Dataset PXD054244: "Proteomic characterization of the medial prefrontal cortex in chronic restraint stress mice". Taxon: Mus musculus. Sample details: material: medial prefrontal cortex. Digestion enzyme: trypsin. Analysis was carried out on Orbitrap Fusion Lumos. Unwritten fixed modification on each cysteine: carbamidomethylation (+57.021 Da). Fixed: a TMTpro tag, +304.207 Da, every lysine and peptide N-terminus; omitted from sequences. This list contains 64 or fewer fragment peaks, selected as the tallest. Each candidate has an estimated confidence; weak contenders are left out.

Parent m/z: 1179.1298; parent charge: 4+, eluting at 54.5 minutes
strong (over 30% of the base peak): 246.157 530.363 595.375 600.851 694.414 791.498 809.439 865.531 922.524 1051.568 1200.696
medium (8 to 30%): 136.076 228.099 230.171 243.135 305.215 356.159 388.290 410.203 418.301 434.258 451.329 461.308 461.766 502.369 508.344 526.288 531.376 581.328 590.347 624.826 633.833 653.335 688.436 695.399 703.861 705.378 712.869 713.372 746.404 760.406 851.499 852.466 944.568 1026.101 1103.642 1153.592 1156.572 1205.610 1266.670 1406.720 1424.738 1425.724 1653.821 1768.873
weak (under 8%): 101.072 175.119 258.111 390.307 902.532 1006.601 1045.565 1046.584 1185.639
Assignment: EFLDLEQSGTLLEVGTYEGNYYGTPKPPSQPVSGK - firm, 99%
Molecular formula: C195[13C]21H333N43[15N]6O67 | Error: +4.6 ppm | Share of listed intensity explained: 63% | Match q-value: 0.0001 | Protein's organism: Mus musculus | Residues the ladder does not order: Q7-S8, G9-T10, L11-Y21, G23-T24, P25-K26, S29-Q30, P31-V32, G34-K35
Matched peaks: y9 at 1200.696 | b4 at 809.439 | y5 at 791.498 | b6 at 1051.568 | b5 at 922.524 | y3 at 595.375 | y9++ at 600.851 | b3 at 694.414 | y11++ at 865.531 | int. PK at 530.363 | cleaved tag at 305.215 | b2 at 581.328 | y2 at 508.344 | int. GTPK at 688.436 | b1 at 434.258 | y8 at 1103.642 | b10-H2O at 1406.720 | imm Y at 136.076 | int. PPSQ at 410.203 | b8 at 1266.670 | int. LE at 243.135 | b10 at 1424.738 | int. PK-CO at 502.369 | y13++ at 944.568 | y14++ at 1026.101 | y7 at 1006.601 | int. EQ at 258.111 | y6-NH3 at 902.532 | imm Q at 101.072